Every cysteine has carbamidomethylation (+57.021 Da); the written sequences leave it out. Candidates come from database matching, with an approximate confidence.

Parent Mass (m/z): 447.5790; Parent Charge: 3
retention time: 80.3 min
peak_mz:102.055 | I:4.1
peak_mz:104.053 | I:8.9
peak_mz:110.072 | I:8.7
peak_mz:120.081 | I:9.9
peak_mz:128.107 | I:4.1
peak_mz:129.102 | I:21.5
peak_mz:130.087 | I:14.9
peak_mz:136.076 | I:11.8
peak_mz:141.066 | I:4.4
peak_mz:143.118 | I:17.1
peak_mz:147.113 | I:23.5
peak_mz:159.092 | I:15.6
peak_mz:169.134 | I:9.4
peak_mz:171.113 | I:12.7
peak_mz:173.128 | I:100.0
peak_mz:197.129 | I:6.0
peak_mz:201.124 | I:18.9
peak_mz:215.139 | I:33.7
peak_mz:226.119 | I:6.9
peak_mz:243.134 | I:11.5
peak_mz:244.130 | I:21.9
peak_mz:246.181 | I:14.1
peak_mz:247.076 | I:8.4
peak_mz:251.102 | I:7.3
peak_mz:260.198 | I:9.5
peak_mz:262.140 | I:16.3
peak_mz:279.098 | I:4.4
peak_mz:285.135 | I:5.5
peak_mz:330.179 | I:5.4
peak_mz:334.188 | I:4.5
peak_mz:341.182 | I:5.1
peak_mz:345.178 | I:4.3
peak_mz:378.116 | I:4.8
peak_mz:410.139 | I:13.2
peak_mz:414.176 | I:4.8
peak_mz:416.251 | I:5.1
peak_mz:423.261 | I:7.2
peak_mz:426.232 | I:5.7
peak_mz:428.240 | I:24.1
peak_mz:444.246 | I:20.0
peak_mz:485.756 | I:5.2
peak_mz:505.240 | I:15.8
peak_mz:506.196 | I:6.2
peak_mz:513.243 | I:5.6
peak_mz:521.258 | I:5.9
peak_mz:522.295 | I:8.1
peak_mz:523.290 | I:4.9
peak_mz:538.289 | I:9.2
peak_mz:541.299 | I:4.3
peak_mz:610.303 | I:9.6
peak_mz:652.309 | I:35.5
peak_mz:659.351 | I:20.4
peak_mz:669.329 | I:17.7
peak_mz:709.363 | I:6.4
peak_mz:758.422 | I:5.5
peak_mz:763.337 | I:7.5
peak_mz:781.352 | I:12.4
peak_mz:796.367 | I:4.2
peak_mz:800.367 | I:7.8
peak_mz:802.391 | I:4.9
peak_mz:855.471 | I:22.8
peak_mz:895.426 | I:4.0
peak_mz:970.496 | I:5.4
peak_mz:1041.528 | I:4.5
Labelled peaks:
m/z 147.113: y1 +K
m/z 246.181: y2 +V
m/z 522.295: y4 +FE
m/z 659.351: y5 +H
m/z 330.179: y5^2
m/z 758.422: y6 +V
m/z 855.471: y7 +P
m/z 428.240: y7^2
m/z 970.496: y8 +D
m/z 485.756: y8^2
m/z 1041.528: y9 +A
m/z 201.124: b2 +SL
m/z 129.102: y1-H2O
m/z 130.087: y1-NH3
m/z 173.128: a2
m/z 334.188: internal-PVH
m/z 414.176: internal-HFE
m/z 513.243: internal-VHFE
m/z 610.303: internal-PVHFE
m/z 709.363: internal-PVHFEV
m/z 102.055: immonium E
m/z 110.072: immonium H
m/z 120.081: immonium F
Interpretation: SLVADPVHFEVK
Match probability: 99%
Theoretical neutral mass: 1339.7136 Da | Precursor error: +1.2 ppm | Share of listed intensity explained: 45% | Bond coverage: 9 of 11 | Neutral mass: 1339.715 Da

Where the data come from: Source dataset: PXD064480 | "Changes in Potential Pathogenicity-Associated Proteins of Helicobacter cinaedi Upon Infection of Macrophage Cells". Taxonomy: Helicobacter cinaedi CCUG 18818 = ATCC BAA-847. Experimental condition: strain: ATCC BAA-847. The digesting enzyme was trypsin. Instrument = Q Exactive HF.